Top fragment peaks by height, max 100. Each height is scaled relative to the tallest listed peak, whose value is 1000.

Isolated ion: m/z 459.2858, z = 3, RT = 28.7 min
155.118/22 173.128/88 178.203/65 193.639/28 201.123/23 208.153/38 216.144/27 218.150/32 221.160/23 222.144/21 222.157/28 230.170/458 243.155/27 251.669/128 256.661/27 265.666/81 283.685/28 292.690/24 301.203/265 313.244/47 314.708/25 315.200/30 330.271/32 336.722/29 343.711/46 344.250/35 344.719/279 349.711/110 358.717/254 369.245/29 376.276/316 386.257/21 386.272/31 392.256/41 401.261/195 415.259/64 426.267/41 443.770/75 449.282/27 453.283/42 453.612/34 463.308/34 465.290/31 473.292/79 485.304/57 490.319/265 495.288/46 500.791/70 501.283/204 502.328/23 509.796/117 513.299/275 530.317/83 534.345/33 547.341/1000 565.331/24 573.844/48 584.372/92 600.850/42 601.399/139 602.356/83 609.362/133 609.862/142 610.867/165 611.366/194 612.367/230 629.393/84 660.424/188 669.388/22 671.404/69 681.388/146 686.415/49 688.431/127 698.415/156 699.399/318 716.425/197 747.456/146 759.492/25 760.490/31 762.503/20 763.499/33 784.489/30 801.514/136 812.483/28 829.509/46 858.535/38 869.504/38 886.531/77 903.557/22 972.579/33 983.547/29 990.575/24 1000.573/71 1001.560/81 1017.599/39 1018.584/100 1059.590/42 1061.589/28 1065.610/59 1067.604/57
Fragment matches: 376.276 (y1 +K(+229.16)); 490.319 (y2 +N); 547.341 (y3 +G); 660.424 (y4 +L); 747.456 (y5 +S); 990.575 (y8 +GSV); 386.272 (b1 +(+229.16)-R); 193.639 (b1 2+); 265.666 (b3 2+ +GS); 629.393 (b4 +V); 315.200 (b4 2+); 716.425 (b5 +S); 358.717 (b5 2+); 829.509 (b6 +L); 415.259 (b6 2+); 886.531 (b7 +G); 443.770 (b7 2+); 1000.573 (b8 +N); 500.791 (b8 2+); 473.292 (y2-NH3); 426.267 (b2-NH3); 513.299 (b3-NH3); 256.661 (b3-H2O 2+); 612.367 (b4-NH3); 698.415 (b5-H2O); 699.399 (b5-NH3); 349.711 (b5-H2O 2+); 812.483 (b6-NH3); 869.504 (b7-NH3); 983.547 (b8-NH3); 502.328 (a3); 601.399 (a4); 688.431 (a5); 801.514 (a6); 858.535 (a7); 972.579 (a8); 453.283 (p-H2O 3+); 453.612 (p-NH3 3+); 173.128 (int(SL-CO)); 201.123 (int(SL)); 230.170 (tag ion)
Suggested sequence: (+229.16)-RGSVSLGNK(+229.16) (99%)
PTMs: a TMT 6/10/11-plex tag on the N-terminus and a TMT 6/10/11-plex tag on K9
From protein: Sorbitol dehydrogenase (Sord, Q64442)
Position in protein: 167-175
Precursor neutral mass: 1374.836 Da

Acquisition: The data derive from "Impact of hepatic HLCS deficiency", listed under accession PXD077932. The sample was obtained from Mus musculus. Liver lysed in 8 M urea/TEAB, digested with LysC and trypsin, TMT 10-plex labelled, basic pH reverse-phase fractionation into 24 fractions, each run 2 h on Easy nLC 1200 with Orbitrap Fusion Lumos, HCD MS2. Sample details: run type: fraction series; material: liver; genotype: Hlcs floxed; time: 24 h fasted; tmt mix: eGFP-injected control and iCre-injected Hlcs liver knockout; fraction: 7. For digestion, trypsin was used. Spectra were recorded on Orbitrap Fusion Lumos using HCD fragmentation.